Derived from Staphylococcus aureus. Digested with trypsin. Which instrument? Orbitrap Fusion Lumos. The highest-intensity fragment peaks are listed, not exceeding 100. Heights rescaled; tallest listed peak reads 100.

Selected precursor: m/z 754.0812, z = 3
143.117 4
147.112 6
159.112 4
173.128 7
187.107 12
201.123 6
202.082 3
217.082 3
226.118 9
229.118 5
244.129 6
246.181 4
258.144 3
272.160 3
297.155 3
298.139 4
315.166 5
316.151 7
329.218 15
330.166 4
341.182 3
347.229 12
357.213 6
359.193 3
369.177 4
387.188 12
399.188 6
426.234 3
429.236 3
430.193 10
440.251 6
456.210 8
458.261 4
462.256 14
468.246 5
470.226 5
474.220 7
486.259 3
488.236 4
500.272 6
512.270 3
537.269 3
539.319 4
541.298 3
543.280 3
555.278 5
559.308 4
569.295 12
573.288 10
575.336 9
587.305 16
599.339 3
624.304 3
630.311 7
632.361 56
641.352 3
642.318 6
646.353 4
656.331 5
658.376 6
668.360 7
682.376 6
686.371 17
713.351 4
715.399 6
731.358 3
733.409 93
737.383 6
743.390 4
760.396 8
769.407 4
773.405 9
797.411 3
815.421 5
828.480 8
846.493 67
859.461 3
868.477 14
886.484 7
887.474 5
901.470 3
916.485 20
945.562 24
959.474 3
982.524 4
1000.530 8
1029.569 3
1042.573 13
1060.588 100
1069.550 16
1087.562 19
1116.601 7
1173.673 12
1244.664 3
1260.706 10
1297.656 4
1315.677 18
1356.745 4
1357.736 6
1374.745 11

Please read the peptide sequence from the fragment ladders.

Converting the precursor at m/z 754.0812 (3+) to neutral mass gives 2259.222 Da.

y series (read from the C-terminus; start 19.018, water plus a proton):
y1 147.112: +128.094 = K
y2 246.181: +99.069 = V
y3 347.229: +101.048 = T
y4 462.256: +115.027 = D
y5 575.336: +113.080 = L/I
y6 632.361: +57.025 = G
y7 733.409: +101.048 = T
y8 846.493: +113.084 = L/I
y9 945.562: +99.069 = V
y10 1060.588: +115.026 = D
y11 1173.673: +113.085 = L/I
y12 1260.706: +87.033 = S
y13 1374.745: +114.039 = N
Remainder from the last y ion to MH+: 885.48 = an open gap

b ions, from the N-terminus, starting at a proton (1.007):
b2 187.107: +186.100 = possibly S + V (order not shown)
b3 244.129: +57.022 = G
b4 357.213: +113.084 = L/I
b5 458.261: +101.048 = T
b6 573.288: +115.027 = D
b7 686.371: +113.083 = L/I
b8 773.405: +87.034 = S
b9 886.484: +113.079 = L/I
b10 1000.530: +114.046 = N
b11 1087.562: +87.032 = S
b13 1315.677: +228.115 = possibly D + L/I, or E + V (order not shown)

What the steps support is {186.100}GLTDLSLNSLDVLTGLDTVK; they leave the rest open. Read L as L or I.

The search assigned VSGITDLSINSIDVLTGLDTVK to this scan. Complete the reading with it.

186.100: VS, 186.100 by calculation
Its calculated mass is 2259.221 Da, and the precursor gives 2259.222.

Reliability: very strong, 99%
Annotation:
mz,ion
147.112,y_1
246.181,y_2
347.229,y_3
462.256,y_4
575.336,y_5
632.361,y_6
733.409,y_7
846.493,y_8
945.562,y_9
1060.588,y_10
1173.673,y_11
1260.706,y_12
1374.745,y_13
187.107,b_2
244.129,b_3
357.213,b_4
458.261,b_5
573.288,b_6
686.371,b_7
773.405,b_8
886.484,b_9
1000.530,b_10
1087.562,b_11
1315.677,b_13
329.218,y_3-H2O
715.399,y_7-H2O
828.480,y_8-H2O
1042.573,y_10-H2O
1356.745,y_13-H2O
226.118,b_3-H2O
440.251,b_5-H2O
555.278,b_6-H2O
668.360,b_7-H2O
868.477,b_9-H2O
982.524,b_10-H2O
1069.550,b_11-H2O
1297.656,b_13-H2O
159.112,a_2
658.376,a_7
173.128,int(LS-CO)
201.123,int(LS)
202.082,int(NS)
217.082,int(TD)
229.118,int(DL)
258.144,int(SGI)
272.160,int(GIT)
297.155,int(SIN-H2O)
298.139,int(DLS-H2O)
315.166,int(SIN)
316.151,int(DLS)
330.166,int(ITD)
359.193,int(SGIT)
387.188,int(GITD)
429.236,int(DLSI)
430.193,int(NSID)